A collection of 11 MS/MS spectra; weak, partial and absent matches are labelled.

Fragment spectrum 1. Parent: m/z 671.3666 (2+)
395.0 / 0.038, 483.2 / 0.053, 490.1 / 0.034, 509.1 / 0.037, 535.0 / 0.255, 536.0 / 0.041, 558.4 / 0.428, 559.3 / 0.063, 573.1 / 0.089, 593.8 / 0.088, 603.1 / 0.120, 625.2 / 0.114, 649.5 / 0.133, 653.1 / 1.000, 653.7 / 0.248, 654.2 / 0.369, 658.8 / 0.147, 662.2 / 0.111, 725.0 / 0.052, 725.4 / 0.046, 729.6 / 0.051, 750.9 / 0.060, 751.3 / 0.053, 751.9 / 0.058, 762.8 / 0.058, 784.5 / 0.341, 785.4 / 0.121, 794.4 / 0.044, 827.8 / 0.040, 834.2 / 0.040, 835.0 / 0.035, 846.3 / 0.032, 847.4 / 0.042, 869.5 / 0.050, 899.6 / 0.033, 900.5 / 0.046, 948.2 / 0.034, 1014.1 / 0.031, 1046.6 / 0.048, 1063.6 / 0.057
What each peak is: none made
Best match: none found

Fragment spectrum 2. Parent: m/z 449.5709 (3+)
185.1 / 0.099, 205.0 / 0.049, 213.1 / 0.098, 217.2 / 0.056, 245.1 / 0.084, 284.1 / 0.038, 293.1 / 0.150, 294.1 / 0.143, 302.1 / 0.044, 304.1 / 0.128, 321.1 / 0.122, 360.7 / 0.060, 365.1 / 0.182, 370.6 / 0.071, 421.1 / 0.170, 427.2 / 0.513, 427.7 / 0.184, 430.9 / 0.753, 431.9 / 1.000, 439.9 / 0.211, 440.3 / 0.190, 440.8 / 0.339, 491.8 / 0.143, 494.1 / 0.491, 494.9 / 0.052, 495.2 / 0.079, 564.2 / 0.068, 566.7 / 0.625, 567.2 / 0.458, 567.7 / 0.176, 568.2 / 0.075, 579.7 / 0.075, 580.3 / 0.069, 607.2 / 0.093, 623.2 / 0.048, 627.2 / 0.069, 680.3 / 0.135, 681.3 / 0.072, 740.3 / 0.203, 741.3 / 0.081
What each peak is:
| m/z | ion |
|---|---|
| 284.1 | b3-H2O |
| 302.1 | b3 |
| 304.1 | y5²⁺ |
| 360.7 | y6²⁺ |
| 365.1 | y3 |
| 370.6 | b7²⁺ |
| 427.2 | b8²⁺ |
| 491.8 | b9²⁺ |
| 494.1 | y4 |
| 579.7 | y10²⁺ |
| 607.2 | y5 |
| 627.2 | b6 |
| 740.3 | b7 |
| 741.3 | b7 13C |
Best match: STLPIDLLESCR - fairly confident

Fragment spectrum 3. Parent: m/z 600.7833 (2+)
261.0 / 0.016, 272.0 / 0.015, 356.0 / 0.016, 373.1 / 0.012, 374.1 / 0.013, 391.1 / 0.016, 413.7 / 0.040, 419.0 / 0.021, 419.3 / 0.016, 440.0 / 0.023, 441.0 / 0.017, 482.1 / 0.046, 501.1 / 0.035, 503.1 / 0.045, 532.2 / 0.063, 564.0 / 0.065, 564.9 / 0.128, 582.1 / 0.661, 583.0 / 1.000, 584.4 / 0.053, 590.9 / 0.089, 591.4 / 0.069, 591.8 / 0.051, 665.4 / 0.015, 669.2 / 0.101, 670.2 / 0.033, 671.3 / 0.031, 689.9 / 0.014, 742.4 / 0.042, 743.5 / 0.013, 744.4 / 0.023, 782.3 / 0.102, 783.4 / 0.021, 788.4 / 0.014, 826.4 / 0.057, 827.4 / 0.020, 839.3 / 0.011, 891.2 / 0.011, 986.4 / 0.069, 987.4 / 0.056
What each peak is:
| m/z | ion |
|---|---|
| 419.0 | b4 |
| 532.2 | b5 |
| 669.2 | y5 |
| 670.2 | y5 13C |
| 782.3 | y6 |
| 783.4 | y6 13C |
| 986.4 | y8 |
Best match: DVGFLPM[Oxidation]DYK - fairly confident
Calculated monoisotopic mass: 1199.5533 Da | Share of listed intensity explained: 13%

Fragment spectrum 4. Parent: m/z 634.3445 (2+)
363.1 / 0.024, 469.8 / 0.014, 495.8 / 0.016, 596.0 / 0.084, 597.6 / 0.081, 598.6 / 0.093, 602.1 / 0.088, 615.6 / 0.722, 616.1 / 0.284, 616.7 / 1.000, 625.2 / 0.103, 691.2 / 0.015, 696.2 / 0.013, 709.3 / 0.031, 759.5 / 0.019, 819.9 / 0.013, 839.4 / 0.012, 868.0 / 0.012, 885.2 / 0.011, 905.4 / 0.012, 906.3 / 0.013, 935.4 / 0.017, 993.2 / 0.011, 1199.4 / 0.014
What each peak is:
| m/z | ion |
|---|---|
| 625.2 | p-H2O²⁺ |
| 709.3 | b6 |
| 935.4 | b8 |
Best match: KNLCLHPEVSK - fairly confident

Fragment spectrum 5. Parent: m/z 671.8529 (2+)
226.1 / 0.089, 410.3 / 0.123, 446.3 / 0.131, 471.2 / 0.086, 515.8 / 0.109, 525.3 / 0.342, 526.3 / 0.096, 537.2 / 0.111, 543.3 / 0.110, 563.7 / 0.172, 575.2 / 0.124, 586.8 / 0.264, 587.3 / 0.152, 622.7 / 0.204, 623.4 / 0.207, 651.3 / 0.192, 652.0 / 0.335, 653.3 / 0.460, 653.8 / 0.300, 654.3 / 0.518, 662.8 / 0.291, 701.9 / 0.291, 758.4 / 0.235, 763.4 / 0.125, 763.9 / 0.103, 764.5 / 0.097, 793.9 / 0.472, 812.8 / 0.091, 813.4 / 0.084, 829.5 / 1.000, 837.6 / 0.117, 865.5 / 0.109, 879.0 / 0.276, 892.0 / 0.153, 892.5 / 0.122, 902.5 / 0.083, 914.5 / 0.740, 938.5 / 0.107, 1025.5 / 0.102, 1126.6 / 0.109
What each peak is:
| m/z | ion |
|---|---|
| 543.3 | y5-NH3 |
| 586.8 | y10²⁺ |
| 651.3 | b6-H2O |
| 662.8 | p-H2O²⁺ |
| 837.6 | y7 |
| 938.5 | y8 |
| 1025.5 | y9 |
Best match: GIFSTYNQLTAK - fairly confident
Calculated monoisotopic mass: 1341.6929 Da | Share of listed intensity explained: 13%

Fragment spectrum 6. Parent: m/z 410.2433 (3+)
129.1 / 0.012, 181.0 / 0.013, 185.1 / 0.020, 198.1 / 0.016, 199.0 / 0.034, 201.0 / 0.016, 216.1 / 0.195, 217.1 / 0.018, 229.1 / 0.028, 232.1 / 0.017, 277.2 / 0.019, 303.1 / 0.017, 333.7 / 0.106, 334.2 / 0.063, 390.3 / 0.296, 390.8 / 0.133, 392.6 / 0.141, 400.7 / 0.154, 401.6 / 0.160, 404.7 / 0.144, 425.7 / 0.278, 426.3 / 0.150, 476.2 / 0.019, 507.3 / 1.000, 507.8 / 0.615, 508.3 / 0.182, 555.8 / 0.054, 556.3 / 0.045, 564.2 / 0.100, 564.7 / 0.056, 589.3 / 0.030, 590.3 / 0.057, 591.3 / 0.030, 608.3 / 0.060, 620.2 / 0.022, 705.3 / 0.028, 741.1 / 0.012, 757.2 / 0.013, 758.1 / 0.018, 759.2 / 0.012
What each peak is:
| m/z | ion |
|---|---|
| 199.0 | b2-NH3 |
| 216.1 | b2 |
| 333.7 | y5²⁺ |
| 390.3 | y6²⁺ |
| 404.7 | p-H2O³⁺ |
| 425.7 | y7²⁺ |
| 507.3 | y8²⁺ |
| 564.2 | y9²⁺ |
Best match: TNYAIIHLKR - confident
Calculated monoisotopic mass: 1227.7088 Da | Share of listed intensity explained: 49%

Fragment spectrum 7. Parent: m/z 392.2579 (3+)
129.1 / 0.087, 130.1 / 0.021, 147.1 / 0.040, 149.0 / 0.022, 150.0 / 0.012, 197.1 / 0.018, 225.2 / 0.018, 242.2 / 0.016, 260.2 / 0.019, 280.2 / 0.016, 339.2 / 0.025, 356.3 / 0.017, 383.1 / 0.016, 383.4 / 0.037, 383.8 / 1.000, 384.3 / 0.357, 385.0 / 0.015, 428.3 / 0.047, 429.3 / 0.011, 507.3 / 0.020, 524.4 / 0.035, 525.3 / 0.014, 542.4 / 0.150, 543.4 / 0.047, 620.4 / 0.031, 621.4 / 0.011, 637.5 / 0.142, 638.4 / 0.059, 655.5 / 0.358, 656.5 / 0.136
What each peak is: none made
Best match: unassigned

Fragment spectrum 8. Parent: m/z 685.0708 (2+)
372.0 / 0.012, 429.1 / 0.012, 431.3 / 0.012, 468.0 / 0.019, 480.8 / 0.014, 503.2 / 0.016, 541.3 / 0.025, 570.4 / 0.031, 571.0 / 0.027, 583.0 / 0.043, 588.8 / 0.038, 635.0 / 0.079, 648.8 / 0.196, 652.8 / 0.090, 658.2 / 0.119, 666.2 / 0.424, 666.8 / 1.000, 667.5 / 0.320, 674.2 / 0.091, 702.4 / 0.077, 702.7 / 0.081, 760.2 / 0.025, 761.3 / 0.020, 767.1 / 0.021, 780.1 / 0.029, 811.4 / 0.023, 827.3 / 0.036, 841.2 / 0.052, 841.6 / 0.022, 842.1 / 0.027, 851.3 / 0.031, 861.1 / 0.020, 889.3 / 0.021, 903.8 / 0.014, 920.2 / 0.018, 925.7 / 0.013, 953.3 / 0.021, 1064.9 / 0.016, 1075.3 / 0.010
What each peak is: none made
Best match: unknown

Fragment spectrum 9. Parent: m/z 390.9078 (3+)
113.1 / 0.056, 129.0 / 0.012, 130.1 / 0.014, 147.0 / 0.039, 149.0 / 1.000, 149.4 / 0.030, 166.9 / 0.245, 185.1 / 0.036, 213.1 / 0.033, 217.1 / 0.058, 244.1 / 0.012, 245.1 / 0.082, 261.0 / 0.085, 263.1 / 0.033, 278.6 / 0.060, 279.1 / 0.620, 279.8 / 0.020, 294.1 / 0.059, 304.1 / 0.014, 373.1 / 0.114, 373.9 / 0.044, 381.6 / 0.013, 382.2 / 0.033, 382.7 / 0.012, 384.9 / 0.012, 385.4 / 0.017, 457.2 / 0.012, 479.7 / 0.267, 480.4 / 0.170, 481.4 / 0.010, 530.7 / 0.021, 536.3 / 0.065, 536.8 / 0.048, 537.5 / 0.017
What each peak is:
| m/z | ion |
|---|---|
| 147.0 | y1 |
| 185.1 | a2 |
| 213.1 | b2 |
| 373.1 | y3-NH3 |
| 382.2 | b7-H2O²⁺ |
| 479.7 | y8²⁺ |
| 536.3 | y9²⁺ |
Best match: VLLNDLIDKK - tentative

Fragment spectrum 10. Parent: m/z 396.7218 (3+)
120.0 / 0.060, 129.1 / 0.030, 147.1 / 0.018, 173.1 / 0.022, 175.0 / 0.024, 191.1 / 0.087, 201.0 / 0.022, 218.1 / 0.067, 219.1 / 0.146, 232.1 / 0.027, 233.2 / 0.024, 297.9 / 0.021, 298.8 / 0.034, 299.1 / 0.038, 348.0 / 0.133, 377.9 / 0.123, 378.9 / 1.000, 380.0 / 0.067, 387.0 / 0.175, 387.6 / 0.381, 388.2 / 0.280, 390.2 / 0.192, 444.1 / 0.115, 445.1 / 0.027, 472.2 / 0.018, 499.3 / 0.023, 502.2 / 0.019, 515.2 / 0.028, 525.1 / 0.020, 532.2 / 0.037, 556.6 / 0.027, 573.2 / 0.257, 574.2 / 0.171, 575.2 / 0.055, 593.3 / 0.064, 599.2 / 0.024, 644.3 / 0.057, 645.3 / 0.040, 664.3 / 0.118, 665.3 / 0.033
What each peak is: none made
Best match: none found

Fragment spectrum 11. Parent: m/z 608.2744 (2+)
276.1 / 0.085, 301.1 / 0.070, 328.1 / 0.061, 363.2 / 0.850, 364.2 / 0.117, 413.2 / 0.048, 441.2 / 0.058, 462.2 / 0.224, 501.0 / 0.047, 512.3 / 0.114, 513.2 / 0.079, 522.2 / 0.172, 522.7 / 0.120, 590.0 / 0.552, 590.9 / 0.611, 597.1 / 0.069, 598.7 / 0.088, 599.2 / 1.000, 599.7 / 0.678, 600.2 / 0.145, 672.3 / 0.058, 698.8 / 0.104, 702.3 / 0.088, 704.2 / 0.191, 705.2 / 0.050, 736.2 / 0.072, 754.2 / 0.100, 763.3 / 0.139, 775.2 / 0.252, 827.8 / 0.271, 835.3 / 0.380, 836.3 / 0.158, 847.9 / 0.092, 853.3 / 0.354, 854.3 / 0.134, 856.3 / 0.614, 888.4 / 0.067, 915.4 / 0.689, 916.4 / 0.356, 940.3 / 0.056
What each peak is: none made
Best match: unassigned

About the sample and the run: Sample organism: Saccharomyces cerevisiae. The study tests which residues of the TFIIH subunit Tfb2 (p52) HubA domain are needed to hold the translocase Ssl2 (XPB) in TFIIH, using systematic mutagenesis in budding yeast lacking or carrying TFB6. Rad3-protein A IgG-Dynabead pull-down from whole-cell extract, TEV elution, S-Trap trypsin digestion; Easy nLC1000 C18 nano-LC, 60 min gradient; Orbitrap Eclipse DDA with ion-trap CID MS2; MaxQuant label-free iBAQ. Digest: trypsin. The instrument in this experiment was Orbitrap Eclipse. Expect fragment mass errors of up to 0.5 m/z.